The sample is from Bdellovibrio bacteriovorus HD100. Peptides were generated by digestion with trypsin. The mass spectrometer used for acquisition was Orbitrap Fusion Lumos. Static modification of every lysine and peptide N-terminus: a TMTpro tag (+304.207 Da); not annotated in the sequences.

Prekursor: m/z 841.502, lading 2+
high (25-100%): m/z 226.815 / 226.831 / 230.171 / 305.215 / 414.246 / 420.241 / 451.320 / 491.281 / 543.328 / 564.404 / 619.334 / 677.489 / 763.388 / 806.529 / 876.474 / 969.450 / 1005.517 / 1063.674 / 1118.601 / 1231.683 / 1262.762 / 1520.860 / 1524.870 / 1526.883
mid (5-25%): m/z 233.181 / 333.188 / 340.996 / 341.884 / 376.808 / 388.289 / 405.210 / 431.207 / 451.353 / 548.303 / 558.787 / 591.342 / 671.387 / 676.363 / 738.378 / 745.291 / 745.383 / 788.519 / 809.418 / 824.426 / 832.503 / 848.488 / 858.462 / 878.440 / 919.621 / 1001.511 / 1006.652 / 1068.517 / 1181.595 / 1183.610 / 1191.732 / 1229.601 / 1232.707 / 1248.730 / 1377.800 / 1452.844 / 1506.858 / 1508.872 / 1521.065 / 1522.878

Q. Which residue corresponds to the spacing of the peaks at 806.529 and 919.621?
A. Taking the difference yields 113.092, in agreement with leucine or isoleucine (L/I), residue mass 113.084.

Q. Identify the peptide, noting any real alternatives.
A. DAGAGSIEILK - 99%

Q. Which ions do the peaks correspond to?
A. b8 (1005.52), b9 (1118.60), y1 (451.32), b1 (420.24), y2 (564.40), y3 (677.49), b10 (1231.68), b7 (876.47), b4 (619.33), y4 (806.53), b6 (763.39), y10 (1262.76), b2 (491.28), y7 (1063.67), tag ion (305.22), b3 (548.30), b5 (676.36), y9 (1191.73), y6 (1006.65), precursor-H2O++ (832.50), b6-H2O (745.38), b7-H2O (858.46), y4-H2O (788.52), y5 (919.62), a4 (591.34)

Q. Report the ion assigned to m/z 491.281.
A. The identity of the m/z 491.281 peak is b2: the first 2 residues (DA), charge 1+.

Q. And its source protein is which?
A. Polyketide cyclase (Bd3674, Q6MH82), residues 87 to 97.

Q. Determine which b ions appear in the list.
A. b1, b2, b3, b4, b5, b6, b7, b8, b9 and b10.